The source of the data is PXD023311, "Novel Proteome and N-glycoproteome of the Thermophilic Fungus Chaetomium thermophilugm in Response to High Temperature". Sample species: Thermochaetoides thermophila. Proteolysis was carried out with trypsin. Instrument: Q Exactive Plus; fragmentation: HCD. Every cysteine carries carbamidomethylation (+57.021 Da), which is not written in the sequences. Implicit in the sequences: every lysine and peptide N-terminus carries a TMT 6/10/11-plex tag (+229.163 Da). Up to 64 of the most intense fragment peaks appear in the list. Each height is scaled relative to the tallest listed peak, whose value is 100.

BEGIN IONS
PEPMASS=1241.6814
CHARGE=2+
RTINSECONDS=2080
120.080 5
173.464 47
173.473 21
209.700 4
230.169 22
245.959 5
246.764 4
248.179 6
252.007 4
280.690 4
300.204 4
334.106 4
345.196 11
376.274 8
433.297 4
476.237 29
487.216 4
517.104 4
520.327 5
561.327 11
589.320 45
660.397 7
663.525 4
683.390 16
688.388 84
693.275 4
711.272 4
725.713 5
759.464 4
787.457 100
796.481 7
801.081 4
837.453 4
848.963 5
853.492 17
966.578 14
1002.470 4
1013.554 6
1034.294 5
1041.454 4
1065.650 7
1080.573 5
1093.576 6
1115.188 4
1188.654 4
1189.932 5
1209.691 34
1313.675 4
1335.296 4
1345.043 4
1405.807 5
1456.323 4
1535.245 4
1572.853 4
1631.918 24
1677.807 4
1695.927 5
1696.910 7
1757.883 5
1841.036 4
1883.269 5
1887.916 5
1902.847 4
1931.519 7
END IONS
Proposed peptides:
  DMIVVPEM(ox)IGSVIGIYSGK, 99%
Error: -5.9 ppm | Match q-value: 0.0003 | Protein: 40S ribosomal protein s15-like protein (CTHT_0009120, G0S084) | Organism: Chaetomium thermophilum | Precursor neutral mass: 2481.348 Da
Ions assigned:
cleaved tag	230.17
b1+	345.20
y1+	376.27
y2+	433.30
b2+	476.24
y3+	520.33
a3+	561.33
b3+	589.32
a4+	660.40
y4+	683.39
b4+	688.39
a5+	759.46
b5+	787.46
y5+	796.48
y6+	853.49
y7+	966.58
b7+	1013.55
y8+	1065.65
y10+	1209.69
y14-CH4SO+	1631.92
y14+	1695.93